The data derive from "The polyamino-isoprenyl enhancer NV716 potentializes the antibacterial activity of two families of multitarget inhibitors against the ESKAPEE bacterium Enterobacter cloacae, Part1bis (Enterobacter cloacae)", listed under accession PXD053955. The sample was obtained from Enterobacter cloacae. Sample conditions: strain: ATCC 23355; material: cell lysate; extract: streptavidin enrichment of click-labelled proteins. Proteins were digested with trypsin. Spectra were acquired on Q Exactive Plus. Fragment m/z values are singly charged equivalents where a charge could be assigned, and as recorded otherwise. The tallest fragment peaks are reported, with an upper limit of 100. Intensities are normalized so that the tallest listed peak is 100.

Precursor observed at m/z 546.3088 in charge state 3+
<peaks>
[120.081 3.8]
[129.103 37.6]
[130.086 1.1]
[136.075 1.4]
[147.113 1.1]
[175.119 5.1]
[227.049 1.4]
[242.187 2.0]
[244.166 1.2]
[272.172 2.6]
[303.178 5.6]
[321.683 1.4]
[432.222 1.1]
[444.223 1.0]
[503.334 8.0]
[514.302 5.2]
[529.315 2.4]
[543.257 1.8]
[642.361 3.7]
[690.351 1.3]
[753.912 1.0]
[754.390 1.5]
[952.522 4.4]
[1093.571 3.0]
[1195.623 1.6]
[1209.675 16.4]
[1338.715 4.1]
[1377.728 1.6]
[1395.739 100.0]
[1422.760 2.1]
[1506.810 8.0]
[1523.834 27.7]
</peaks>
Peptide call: LKGETRPVNPLEQR [0.99]
Explained intensity: 70%; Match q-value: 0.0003; Observed mass: 1635.905 Da; Stretches of unproven order: T5-R6, P7-N9, P10-L11
Peak identities: y1 175.119; y2 303.178; y3 432.222; y5 642.361; y5++ 321.683; y8 952.522; y10 1209.675; y11 1338.715; y12 1395.739; y13 1523.834; b2 242.187; y12-H2O 1377.728; y13-NH3 1506.810; y13-NH3++ 753.912; GETR internal 444.223